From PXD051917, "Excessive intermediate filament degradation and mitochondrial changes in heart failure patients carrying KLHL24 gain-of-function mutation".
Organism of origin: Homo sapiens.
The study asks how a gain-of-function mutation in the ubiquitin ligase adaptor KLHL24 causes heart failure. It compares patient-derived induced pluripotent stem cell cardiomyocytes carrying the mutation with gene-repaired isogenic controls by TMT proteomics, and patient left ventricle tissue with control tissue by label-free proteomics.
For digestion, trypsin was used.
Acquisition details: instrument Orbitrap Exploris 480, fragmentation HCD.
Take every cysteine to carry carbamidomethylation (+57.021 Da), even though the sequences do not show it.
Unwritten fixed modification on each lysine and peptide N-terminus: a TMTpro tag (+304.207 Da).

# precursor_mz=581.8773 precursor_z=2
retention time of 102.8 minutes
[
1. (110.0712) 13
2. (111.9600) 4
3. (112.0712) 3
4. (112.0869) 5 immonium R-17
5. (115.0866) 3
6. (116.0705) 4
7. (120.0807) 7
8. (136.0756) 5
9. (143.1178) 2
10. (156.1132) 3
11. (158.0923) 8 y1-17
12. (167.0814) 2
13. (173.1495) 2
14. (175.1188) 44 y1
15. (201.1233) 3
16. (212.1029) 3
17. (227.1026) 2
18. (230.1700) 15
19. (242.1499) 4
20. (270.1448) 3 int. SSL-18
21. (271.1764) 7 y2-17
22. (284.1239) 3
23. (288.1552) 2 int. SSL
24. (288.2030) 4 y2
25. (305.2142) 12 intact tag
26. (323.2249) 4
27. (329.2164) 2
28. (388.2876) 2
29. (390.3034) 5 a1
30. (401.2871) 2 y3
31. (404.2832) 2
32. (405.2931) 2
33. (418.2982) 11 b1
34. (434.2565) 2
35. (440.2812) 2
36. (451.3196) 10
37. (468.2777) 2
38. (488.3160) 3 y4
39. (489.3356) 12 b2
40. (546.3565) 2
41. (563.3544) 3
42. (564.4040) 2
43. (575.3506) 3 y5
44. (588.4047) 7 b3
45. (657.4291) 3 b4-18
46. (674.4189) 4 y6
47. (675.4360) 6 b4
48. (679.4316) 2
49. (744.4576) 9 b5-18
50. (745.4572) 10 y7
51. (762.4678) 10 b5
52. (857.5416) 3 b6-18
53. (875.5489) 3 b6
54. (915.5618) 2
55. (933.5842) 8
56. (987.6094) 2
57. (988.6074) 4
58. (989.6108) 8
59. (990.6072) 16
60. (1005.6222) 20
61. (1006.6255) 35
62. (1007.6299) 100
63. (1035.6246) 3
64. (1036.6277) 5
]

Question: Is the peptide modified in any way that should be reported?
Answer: No modifications to list.

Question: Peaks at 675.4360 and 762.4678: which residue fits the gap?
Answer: With a residue mass of 87.0320, serine (S) matches the gap of 87.0318.

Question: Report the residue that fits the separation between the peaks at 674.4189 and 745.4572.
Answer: The distance between the peaks is 71.0383, which fits the residue mass of alanine (A), 71.0371.

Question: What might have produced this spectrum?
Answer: LAVSSLLR [99%]

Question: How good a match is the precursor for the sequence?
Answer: Expected m/z 581.8776; deviation -0.5 ppm.